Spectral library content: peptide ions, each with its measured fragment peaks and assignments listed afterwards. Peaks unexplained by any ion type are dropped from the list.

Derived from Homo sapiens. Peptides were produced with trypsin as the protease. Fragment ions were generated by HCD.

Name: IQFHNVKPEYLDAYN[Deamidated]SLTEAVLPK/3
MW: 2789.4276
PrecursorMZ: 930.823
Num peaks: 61
110.072 146 Imm-H
120.082 124 Imm-F
129.103 294 y1-H2O
130.087 86 y1-NH3
136.076 335 Imm-Y
147.114 226 y1
173.129 52 int(SL-CO)
199.109 118 int(PE-CO)
201.125 72 int(SL)
225.125 116 b2-NH3
226.156 237 y2-H2O
227.104 348 int(PE)
229.119 66 int(LD)
242.151 421 b2
244.167 999 y2
249.162 70 int(YL-CO)
252.110 47 int(HN)
257.142 59 int(FH-CO)
277.156 43 int(YL)
285.136 109 int(FH)
300.158 58 int(LDA)
302.136 55 int(TEA)
357.251 296 y3
389.221 101 b3
390.168 284 int(PEY)
392.184 58 int(YLD)
399.183 89 int(FHN)
456.320 55 y4
498.247 65 int(FHNV)
503.253 125 int(PEYL)
526.280 112 b4
527.358 81 y5
547.294 55 b9^2+
622.311 49 b5-H2O
628.828 111 b10^2+
640.325 182 b5
656.398 43 y6
685.371 130 b11^2+
689.319 66 int(PEYLDA)
711.399 72 a6
722.361 72 b6-NH3
739.394 443 b6
742.884 270 b12^2+
757.444 154 y7
769.398 51 b13-H2O^2+
778.404 240 b13^2+
859.932 104 b14^2+
860.436 151 b14^2+ iso1
867.488 146 b7
870.538 103 y8
917.449 93 b15^2+
925.149 54 parent-NH3^3+
957.564 171 y9
1059.523 49 b18-NH3^2+
1072.594 576 y10
1093.578 46 b9
1168.080 68 b20^2+
1235.657 238 y11
1275.167 67 y22^2+
1306.687 124 y12
1421.725 120 y13
How sure: confident

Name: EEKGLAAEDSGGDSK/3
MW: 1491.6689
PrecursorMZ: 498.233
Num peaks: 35
129.103 472 y1-H2O
130.087 45 y1-NH3
143.082 86 int(AA)
147.114 94 y1
171.113 49 int(GL)
173.093 132 int(AE-CO)
175.072 65 int(DS-CO)
185.094 34 b3-H2O^2+
201.088 262 int(AE)
203.067 63 int(DS)
216.136 59 y2-H2O
227.068 148 int(ED-H2O)
234.146 625 y2
241.081 32 b2-H2O
245.077 47 int(ED)
275.629 85 y6^2+
316.118 64 int(AED)
349.177 51 y3
369.180 64 b3-H2O
370.247 163 int(KGLA)
406.196 264 y4
426.199 94 b4-H2O
463.217 671 y5
539.288 370 b5-H2O
550.251 922 y6
557.294 65 b5
610.324 600 b6-H2O
628.333 185 b6
647.271 194 y7-H2O
665.277 999 y7
681.358 394 b7-H2O
699.374 145 b7
776.311 267 y8-H2O
794.325 318 y8
865.363 60 y9
How sure: confident

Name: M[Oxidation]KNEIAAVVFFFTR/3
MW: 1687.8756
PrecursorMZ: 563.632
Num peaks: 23
112.087 39 Imm-R-NH3
120.081 999 Imm-F
143.118 67 int(AV-CO)
158.093 82 y1-NH3
171.113 76 int(AV)
175.119 276 y1
219.150 41 int(VF-CO)
247.143 48 int(VF)
249.125 39 int(FT)
259.141 205 y2-NH3
267.149 163 int(FF-CO)
276.167 52 y2
295.143 79 int(FF)
357.175 55 int(NEI)
406.209 67 y3-NH3
423.235 197 y3
570.304 537 y4
703.341 148 b6
717.371 943 y5
774.377 283 b7
816.444 454 y6
986.532 59 y8
1057.566 49 y9
How sure: confident

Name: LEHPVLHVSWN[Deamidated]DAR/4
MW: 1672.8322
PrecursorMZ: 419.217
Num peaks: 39
102.056 44 Imm-E
110.072 589 Imm-H
158.092 63 y1-NH3
159.092 354 Imm-W
169.133 61 int(PV-CO)
175.119 221 y1
185.165 73 int(VL-CO)
187.108 47 int(VS)
197.129 105 int(PV)
213.161 40 int(VL)
215.140 133 a2
229.132 46 y2-NH3
237.135 47 int(HV)
243.133 65 b2
246.156 999 y2
249.098 228 int(EH-H2O)
251.152 69 int(LH)
267.109 256 int(EH)
274.119 51 int(SW)
323.137 47 y5-NH3^2+
361.183 386 y3
380.193 189 b3
413.732 202 b7^2+
447.274 127 int(HPVL)
476.210 394 y4
493.228 37 y8^2+
497.779 55 b9-H2O^2+
506.783 73 b9^2+
549.770 39 y9^2+
550.269 49 y9^2+ iso1
576.314 93 b5
633.374 102 int(PVLHVS)
647.831 125 y11^2+
662.289 129 y5
689.399 159 b6
731.311 49 y6-H2O
749.322 219 y6
826.455 60 b7
848.390 77 y7
How sure: confident